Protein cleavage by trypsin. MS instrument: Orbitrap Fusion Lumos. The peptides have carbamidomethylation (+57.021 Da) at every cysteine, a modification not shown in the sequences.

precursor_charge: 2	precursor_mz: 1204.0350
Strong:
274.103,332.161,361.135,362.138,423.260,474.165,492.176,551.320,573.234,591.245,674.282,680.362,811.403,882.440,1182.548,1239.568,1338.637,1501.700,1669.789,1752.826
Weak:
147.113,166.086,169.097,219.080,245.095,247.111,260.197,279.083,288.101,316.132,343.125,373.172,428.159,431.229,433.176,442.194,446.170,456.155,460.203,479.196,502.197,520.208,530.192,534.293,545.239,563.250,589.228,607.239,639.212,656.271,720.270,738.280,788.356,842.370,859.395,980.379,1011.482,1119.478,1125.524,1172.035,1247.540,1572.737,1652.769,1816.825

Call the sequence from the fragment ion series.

Since the precursor at m/z 1204.0350 has charge 2+, its neutral mass is 2406.055 Da.

y series, read from the C-terminus, starting from water plus a proton (19.018):
y1 147.113: +128.095 = K
y2 260.197: +113.084 = L/I
y3 423.260: +163.063 = Y
y4 551.320: +128.060 = Q
y5 680.362: +129.042 = E
y6 811.403: +131.041 = M
y7 882.440: +71.037 = A
y8 1011.482: +129.042 = E
y9 1125.524: +114.042 = N
y10 1182.548: +57.024 = G
y11 1239.568: +57.020 = G
y12 1338.637: +99.069 = V
y13 1501.700: +163.063 = Y
y14 1572.737: +71.037 = A
y15 1669.789: +97.052 = P
y16 1816.825: +147.036 = M(+15.99)
From the final y ion to the full peptide (MH+): 590.24 = a gap, left open

From a start of one proton (1.007), the b ions read from the N-terminal end:
b2 219.080: +218.073 = a gap that could be A + M(+15.99), or M + S
b ion 492.176: +273.096 = a gap that could be C(+57.02) + L/I, or S + W
b ion 591.245: +99.069 = V
b ion 738.280: +147.035 = M(+15.99)

From these steps alone: {218.073}{273.096}VM[Oxidation]PAYVGGNEAMEQYLK. Mass does not tell L from I, so L stands for either.

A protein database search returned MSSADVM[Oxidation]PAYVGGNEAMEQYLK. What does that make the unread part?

- MS: calculated 218.073, observed 218.073
- SAD: calculated 273.096, observed 273.096
Calculated mass 2406.054 Da; observed 2406.055 Da.

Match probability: 99%
Ions assigned:
| m/z | ion |
|---|---|
| 147.113 | y1 |
| 169.097 | internal PA |
| 219.080 | b2 |
| 245.095 | internal M[Oxidation]P |
| 247.111 | internal VM[Oxidation] |
| 260.197 | y2 |
| 274.103 | internal SAD |
| 288.101 | b3-H2O |
| 316.132 | internal M[Oxidation]PA |
| 332.161 | internal PAY |
| 361.135 | internal SSAD |
| 362.138 | internal DVM[Oxidation] |
| 373.172 | internal SADV |
| 423.260 | y3 |
| 431.229 | internal PAYV |
| 433.176 | internal ADVM[Oxidation] |
| 446.170 | internal NEAM |
| 474.165 | b5-H2O |
| 479.196 | internal M[Oxidation]PAY |
| 492.176 | b5 |
| 534.293 | y4-NH3 |
| 551.320 | y4 |
| 563.250 | a6 |
| 573.234 | b6-H2O |
| 591.245 | b6 |
| 674.282 | b7-CH4SO |
| 680.362 | y5 |
| 720.270 | b7-H2O |
| 738.280 | b7 |
| 811.403 | y6 |
| 842.370 | b9-CH4SO |
| 882.440 | y7 |
| 1011.482 | y8 |
| 1125.524 | y9 |
| 1172.035 | p-CH4SO²⁺ |
| 1182.548 | y10 |
| 1239.568 | y11 |
| 1338.637 | y12 |
| 1501.700 | y13 |
| 1572.737 | y14 |
| 1652.769 | y15-NH3 |
| 1669.789 | y15 |
| 1752.826 | y16-CH4SO |
| 1816.825 | y16 |